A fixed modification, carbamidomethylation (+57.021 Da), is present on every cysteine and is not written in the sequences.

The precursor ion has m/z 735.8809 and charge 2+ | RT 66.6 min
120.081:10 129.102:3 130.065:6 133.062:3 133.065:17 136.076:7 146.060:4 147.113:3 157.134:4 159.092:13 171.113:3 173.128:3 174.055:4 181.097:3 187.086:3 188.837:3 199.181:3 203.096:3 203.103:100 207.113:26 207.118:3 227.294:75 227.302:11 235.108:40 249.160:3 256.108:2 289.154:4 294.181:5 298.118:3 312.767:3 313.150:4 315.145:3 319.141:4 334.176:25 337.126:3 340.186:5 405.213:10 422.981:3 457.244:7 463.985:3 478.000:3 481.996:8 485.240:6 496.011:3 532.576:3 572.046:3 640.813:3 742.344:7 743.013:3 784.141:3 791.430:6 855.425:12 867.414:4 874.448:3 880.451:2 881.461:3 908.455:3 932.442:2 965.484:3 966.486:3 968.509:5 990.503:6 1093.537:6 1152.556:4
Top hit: EPIYIITEFM[+15.9949]AK 0.90
Intensity explained: 12%; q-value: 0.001; Organism: Homo sapiens
Fragment annotation:
- 147.113: y1
- 742.344: y6
- 855.425: y7
- 968.509: y8
- 340.186: b3
- 129.102: y1-18
- 791.430: y7-64
- 485.240: b4-18
- 120.081: immonium F
- 136.076: immonium Y

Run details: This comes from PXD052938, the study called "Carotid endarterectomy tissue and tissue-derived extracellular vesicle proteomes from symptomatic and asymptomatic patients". The sample derives from Homo sapiens. Proteolysis: trypsin. Precursors were fragmented using HCD; instrument: Orbitrap Exploris 480.